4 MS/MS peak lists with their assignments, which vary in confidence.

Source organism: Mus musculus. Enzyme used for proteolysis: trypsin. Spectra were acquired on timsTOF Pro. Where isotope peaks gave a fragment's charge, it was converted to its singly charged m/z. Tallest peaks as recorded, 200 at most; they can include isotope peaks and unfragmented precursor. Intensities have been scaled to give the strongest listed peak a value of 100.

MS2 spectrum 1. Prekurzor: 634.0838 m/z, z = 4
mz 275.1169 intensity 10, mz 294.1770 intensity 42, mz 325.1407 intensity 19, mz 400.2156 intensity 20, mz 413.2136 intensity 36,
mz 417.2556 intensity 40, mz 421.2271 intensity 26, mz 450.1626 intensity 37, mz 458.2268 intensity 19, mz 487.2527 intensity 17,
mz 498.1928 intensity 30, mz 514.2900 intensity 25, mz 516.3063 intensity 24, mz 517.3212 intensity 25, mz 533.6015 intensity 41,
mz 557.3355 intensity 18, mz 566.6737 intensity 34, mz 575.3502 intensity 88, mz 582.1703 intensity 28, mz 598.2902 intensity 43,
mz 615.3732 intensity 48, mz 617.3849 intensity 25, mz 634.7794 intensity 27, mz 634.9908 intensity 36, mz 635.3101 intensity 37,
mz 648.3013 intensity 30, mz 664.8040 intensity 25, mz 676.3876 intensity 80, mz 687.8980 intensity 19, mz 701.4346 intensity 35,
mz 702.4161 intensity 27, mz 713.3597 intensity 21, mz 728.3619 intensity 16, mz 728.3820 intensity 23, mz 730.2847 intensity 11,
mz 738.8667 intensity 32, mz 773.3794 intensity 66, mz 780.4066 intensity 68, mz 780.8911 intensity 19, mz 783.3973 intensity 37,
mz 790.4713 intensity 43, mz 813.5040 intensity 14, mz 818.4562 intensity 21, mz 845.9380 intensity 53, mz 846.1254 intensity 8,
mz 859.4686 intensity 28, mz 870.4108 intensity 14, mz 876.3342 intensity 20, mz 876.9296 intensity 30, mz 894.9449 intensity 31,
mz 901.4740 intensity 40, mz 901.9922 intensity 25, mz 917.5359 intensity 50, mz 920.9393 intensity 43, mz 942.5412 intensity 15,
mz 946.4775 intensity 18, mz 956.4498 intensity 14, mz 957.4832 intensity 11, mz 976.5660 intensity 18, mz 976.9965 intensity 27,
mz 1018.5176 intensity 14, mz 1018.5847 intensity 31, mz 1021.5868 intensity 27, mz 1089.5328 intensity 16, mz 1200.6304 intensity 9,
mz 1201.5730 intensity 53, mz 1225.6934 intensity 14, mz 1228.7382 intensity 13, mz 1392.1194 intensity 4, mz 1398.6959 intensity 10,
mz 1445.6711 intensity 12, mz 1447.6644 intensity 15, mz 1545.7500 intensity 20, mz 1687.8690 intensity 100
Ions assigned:
* 575.3502 = y5
* 676.3876 = y6 +T
* 917.5359 = y8 +QL
* 1018.5847 = y9 +T
* 1228.7382 = y11 +PI
* 728.3619 = b6
* 413.2136 = b7(2+) +P
* 557.3355 = y5-H2O
* 687.8980 = y12-NH3(2+)
* 845.9380 = y15-H2O(2+)
* 920.9393 = b16-NH3(2+)
Possible sequences:
1. HHGIPWPSTEYPITQLTSSIIR | 0.90

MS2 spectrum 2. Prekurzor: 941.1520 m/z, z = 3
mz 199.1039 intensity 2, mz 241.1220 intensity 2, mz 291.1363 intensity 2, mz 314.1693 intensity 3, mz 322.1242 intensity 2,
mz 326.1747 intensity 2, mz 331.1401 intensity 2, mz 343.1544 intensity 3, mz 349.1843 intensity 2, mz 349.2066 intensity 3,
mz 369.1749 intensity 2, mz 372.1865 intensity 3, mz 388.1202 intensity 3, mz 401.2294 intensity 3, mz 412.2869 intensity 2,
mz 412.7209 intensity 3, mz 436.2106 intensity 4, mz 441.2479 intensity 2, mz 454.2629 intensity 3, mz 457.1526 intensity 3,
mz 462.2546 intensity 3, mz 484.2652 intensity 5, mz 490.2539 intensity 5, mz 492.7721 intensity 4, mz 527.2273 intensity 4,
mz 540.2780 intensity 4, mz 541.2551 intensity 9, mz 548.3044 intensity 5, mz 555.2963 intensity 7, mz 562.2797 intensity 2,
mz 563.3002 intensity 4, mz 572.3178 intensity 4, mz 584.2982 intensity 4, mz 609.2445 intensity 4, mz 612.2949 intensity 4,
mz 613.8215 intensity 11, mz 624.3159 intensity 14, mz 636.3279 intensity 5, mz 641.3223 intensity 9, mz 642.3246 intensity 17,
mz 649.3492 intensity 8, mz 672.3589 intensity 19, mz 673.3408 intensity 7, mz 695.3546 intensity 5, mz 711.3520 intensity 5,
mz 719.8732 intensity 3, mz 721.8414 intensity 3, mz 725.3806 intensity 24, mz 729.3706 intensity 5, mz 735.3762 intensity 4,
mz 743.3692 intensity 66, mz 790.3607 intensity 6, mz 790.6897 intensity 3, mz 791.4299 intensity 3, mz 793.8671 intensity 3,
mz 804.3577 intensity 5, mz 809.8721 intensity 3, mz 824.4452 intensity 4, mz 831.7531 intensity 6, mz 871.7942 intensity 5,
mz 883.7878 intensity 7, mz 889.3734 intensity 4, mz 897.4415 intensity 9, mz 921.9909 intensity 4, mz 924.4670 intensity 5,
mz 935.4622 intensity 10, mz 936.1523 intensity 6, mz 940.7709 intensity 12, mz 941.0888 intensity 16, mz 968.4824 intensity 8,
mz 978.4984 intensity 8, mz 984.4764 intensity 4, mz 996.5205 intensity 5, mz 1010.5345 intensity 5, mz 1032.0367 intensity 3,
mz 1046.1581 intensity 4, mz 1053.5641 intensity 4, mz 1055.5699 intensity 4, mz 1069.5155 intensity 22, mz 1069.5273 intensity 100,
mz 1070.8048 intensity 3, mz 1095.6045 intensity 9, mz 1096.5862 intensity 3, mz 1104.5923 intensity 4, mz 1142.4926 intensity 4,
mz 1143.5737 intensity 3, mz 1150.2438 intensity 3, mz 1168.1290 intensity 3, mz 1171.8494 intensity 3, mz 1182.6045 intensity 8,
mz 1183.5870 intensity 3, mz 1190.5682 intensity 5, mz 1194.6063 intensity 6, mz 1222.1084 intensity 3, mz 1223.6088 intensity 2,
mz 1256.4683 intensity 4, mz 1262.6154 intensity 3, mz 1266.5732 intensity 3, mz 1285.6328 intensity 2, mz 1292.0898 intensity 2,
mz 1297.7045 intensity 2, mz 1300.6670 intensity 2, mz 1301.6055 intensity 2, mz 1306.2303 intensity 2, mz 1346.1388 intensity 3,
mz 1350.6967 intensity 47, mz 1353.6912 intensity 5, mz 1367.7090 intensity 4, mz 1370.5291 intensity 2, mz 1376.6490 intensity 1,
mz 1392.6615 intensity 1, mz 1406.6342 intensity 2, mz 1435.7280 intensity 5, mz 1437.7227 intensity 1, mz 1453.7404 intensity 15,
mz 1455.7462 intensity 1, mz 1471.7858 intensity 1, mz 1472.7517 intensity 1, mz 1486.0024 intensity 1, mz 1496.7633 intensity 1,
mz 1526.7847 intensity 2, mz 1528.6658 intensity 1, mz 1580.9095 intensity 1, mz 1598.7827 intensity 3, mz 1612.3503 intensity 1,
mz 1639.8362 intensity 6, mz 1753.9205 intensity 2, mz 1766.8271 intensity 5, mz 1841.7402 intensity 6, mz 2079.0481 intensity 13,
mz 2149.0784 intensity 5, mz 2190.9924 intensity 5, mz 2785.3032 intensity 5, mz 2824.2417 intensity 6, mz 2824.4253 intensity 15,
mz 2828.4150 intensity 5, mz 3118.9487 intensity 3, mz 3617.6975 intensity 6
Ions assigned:
* 743.3692 = y7
* 372.1865 = y7(2+)
* 436.2106 = y8(2+) +Q
* 1069.5273 = y10 +PT
* 1182.6045 = y11 +L
* 1350.6967 = y13 +PA
* 1437.7227 = y14 +S
* 883.7878 = y27(3+)
* 672.3589 = b7
* 996.5205 = b11
* 1095.6045 = b12 +V
* 1639.8362 = b18
* 2079.0481 = b22
* 541.2551 = b6-H2O
* 725.3806 = b8-H2O
* 1453.7404 = b16-H2O
* 935.4622 = parent-NH3(3+)
* 555.2963 = internal-PGVVMA
Possible sequences:
1. TAPTSTIAPGVVMASSPALPTQPAEEAAR | 0.90

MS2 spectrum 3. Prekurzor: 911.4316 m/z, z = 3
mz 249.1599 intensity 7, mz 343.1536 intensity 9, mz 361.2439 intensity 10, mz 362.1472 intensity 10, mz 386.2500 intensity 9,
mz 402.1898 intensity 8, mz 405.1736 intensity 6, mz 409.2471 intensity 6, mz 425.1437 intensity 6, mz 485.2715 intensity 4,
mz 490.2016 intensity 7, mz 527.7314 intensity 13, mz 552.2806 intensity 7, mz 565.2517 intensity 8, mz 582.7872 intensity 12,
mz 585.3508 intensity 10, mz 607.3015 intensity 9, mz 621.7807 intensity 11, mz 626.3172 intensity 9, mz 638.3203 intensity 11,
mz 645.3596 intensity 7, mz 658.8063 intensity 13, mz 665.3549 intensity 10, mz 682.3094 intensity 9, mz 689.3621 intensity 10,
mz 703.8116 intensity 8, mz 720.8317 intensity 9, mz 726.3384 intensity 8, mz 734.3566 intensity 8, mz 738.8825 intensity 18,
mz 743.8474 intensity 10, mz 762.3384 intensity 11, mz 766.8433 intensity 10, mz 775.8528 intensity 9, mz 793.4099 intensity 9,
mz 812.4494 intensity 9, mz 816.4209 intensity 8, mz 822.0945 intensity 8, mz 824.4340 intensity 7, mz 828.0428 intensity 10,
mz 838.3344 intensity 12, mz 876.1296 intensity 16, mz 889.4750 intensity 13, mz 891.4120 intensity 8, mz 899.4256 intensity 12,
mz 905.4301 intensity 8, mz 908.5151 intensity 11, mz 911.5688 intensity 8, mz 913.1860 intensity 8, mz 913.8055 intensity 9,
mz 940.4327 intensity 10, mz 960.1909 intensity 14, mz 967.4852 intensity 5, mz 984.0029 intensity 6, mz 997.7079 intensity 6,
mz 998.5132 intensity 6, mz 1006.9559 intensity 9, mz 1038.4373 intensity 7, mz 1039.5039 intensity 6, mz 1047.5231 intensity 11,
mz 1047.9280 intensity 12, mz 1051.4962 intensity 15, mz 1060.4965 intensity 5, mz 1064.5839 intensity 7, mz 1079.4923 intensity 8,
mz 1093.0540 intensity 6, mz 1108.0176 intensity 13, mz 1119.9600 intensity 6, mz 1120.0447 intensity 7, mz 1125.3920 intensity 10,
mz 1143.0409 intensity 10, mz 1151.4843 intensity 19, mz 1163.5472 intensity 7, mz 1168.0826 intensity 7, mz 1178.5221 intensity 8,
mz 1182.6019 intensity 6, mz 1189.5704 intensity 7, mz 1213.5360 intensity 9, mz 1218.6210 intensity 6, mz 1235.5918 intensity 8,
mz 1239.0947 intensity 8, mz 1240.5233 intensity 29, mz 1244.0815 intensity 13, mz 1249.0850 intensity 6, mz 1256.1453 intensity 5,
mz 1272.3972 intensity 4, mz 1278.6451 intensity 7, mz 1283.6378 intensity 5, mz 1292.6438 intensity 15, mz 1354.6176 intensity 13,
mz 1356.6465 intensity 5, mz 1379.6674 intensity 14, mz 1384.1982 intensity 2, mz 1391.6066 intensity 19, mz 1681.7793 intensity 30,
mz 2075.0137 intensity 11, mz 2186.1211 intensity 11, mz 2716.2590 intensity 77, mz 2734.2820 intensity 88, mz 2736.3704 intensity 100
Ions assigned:
* 361.2439 = y3 +ITK
* 607.3015 = y5 +MD
* 1051.4962 = y9
* 582.7872 = y10(2+) +L
* 1292.6438 = y11 +Q
* 1379.6674 = y12 +S
* 527.7314 = b9(2+)
* 1240.5233 = b11 +DA
* 720.8317 = b13(2+) +IS
* 1681.7793 = b15 +QL
* 1006.9559 = b18(2+) +DSE
* 638.3203 = y11-NH3(2+)
* 362.1472 = b6-NH3(2+)
* 405.1736 = b7-H2O(2+)
* 1151.4843 = b10-H2O
* 775.8528 = b14-H2O(2+)
* 905.4301 = parent-H2O(3+)
Possible sequences:
1. QYSHHSSVQDAISQLDSELMDITK | 0.90

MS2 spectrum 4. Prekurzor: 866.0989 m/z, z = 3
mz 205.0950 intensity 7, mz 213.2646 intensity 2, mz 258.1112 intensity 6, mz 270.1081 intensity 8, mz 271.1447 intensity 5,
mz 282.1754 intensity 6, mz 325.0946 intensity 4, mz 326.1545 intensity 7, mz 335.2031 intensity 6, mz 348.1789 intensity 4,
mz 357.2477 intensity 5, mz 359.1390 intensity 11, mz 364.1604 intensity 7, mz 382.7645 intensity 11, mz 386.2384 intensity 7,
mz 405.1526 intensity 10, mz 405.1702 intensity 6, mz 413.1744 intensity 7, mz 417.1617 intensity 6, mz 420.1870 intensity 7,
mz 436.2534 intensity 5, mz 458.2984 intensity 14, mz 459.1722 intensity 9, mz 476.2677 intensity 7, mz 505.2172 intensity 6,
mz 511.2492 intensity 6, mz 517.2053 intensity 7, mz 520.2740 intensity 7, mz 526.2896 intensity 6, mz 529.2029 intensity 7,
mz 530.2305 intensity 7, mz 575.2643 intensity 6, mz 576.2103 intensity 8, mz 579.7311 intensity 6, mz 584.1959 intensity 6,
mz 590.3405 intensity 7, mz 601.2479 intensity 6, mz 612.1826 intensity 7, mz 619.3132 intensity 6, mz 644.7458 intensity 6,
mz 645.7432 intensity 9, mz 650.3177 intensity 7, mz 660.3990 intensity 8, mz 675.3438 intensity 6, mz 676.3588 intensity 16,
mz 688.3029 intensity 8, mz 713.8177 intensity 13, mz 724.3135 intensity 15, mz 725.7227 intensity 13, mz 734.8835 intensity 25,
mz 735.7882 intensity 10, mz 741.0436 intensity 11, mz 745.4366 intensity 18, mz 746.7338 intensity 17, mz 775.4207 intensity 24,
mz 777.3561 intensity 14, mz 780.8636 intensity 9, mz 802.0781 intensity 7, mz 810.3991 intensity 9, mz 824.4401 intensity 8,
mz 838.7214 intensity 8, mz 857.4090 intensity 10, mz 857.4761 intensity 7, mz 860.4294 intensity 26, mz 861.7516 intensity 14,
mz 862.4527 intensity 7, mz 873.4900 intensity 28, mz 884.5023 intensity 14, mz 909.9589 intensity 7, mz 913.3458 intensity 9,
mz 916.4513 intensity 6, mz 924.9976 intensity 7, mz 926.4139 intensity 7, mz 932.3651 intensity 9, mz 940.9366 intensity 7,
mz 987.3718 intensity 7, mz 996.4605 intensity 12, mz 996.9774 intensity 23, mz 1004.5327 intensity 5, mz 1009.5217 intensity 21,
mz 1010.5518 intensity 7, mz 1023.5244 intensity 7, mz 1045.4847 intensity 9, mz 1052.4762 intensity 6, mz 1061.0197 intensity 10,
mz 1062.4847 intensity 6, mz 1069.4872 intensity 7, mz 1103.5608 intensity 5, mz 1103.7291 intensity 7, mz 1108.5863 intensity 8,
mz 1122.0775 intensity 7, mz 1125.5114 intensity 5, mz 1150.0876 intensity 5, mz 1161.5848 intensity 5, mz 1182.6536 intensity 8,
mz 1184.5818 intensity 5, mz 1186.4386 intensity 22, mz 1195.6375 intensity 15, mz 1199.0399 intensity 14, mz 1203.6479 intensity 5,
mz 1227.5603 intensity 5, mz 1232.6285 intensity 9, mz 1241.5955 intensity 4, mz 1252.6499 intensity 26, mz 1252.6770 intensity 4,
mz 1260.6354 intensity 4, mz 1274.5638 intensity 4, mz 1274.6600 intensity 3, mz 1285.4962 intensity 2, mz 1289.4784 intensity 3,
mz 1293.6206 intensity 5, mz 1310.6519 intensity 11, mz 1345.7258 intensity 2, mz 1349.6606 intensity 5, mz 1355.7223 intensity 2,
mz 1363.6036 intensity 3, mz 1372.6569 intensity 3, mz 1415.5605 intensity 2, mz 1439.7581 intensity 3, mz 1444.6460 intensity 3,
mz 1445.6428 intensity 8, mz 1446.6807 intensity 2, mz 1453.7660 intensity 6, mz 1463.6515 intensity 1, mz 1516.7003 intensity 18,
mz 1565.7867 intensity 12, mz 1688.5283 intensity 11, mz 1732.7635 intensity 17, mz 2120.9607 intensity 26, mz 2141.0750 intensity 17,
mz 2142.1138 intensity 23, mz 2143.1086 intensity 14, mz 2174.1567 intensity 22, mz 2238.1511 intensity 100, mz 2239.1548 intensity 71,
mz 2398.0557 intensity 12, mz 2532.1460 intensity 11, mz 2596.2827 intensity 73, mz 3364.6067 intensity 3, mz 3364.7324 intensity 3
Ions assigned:
* 745.4366 = y7
* 873.4900 = y8 +Q
* 1010.5518 = y9 +H
* 1195.6375 = y11 +GQ
* 1252.6499 = y12 +G
* 676.3588 = y13(2+) +V
* 2141.0750 = y20
* 2238.1511 = y21 +P
* 359.1390 = b3 +C[Carbamidomethyl]PT
* 932.3651 = b8
* 926.4139 = b17(2+)
* 824.4401 = y16-NH3(2+)
* 2174.1567 = y21-CH4SO
* 1161.5848 = y22-NH3(2+)
* 1227.5603 = b11-H2O
* 1069.4872 = b20-NH3(2+)
* 860.4294 = parent-NH3(3+)
* 2596.2827 = parent
* 326.1545 = internal-PPM
* 2239.1548 = y21 iso1
Possible sequences:
1. C[Carbamidomethyl]PTPPMM[Oxidation]TLISVGGQHQGVFGLPR | 0.45
2. C[Carbamidomethyl]PTPPM[Oxidation]MTLISVGGQHQGVFGLPR | 0.40